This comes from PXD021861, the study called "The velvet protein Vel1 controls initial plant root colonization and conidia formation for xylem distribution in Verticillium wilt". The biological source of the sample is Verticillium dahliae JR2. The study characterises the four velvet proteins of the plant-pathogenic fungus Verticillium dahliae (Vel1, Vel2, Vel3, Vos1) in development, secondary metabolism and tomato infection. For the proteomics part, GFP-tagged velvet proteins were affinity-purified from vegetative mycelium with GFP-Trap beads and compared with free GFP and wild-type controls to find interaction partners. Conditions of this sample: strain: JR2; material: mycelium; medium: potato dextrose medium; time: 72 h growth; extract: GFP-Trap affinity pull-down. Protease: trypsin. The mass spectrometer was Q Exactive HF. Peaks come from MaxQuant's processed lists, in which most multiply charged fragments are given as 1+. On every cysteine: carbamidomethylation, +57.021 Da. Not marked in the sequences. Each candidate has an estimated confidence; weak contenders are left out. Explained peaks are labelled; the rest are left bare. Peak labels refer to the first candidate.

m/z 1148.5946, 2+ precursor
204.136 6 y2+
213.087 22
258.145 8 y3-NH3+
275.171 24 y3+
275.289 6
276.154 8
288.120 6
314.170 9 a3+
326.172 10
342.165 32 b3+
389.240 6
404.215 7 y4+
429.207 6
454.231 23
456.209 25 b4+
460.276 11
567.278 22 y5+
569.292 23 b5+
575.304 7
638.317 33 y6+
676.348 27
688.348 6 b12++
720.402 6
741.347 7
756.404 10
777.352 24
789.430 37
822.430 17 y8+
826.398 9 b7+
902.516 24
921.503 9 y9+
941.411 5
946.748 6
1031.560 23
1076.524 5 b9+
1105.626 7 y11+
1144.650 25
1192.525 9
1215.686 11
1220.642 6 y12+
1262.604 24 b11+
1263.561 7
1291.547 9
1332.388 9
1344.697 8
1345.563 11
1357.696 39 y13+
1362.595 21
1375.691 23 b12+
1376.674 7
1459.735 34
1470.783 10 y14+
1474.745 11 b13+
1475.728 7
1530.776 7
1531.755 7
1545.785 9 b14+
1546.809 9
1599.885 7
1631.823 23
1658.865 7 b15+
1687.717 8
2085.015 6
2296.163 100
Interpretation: [Acetyl]-ADLNLQEIHDALVAIAYEAGK
Estimated probability: 99%
Alternative assignments: none
PTMs: acetylation on the N-terminus
Elemental formula: C102H162N26O34
Monoisotopic mass: 2295.1747 Da
Mass error: -0.0 ppm
Bond coverage: 16 of 20
Residues whose order the peaks leave open: A1-L3, Q6-E7, G20-K21